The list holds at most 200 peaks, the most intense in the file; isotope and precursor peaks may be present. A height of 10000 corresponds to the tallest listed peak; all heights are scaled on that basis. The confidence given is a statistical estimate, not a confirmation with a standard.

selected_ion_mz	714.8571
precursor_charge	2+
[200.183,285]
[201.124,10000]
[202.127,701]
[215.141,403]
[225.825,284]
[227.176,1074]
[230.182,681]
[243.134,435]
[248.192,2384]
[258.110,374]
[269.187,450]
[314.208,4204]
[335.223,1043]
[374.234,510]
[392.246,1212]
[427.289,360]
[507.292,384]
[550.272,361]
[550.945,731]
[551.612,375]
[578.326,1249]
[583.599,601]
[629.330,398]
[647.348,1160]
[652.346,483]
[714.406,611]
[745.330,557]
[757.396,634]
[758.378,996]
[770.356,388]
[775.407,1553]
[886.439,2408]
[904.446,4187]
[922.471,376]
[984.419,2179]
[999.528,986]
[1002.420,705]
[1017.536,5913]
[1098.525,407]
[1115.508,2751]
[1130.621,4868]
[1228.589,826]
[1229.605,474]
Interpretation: TVIIEQS[Phospho]WGSPK[Label:2H(4)]
Est. probability: 0.99
Modified residues: phosphorylation on S7 and a SILAC label on K12
Calculated mass: 1427.7000 Da
Precursor error: -0.2 ppm
Bond coverage: 8 of 11
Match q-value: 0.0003
Protein: 60 kDa heat shock protein, mitochondrial (HSPD1, P10809)
Residues: 61-72
Explained peaks: 201.12: b2, 202.13: b2 iso1, 215.14: internal IE-CO, 227.18: internal II, 230.18: y2-H2O, 243.13: internal IE, 248.19: y2, 258.11: internal EQ, 314.21: b3, 335.22: y3, 374.23: y4-H2O, 392.25: y4, 427.29: b4, 578.33: y5, 647.35: y6-H3PO4, 745.33: y6, 775.41: y7-H3PO4, 904.45: y8-H3PO4, 984.42: y8-H2O, 1002.42: y8, 1017.54: y9-H3PO4, 1115.51: y9, 1130.62: y10-H3PO4, 1228.59: y10, 1229.61: y10 iso1

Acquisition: The specimen is from Homo sapiens. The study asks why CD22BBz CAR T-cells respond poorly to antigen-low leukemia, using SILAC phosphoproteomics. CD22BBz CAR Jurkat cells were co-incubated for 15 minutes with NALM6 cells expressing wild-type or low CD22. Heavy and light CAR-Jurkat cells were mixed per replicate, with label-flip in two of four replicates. Proteins were digested with trypsin. The measurements were made on Q Exactive HF-X. These are deconvoluted peaks, so an ion of higher charge, the precursor included, can appear at its 1+ m/z.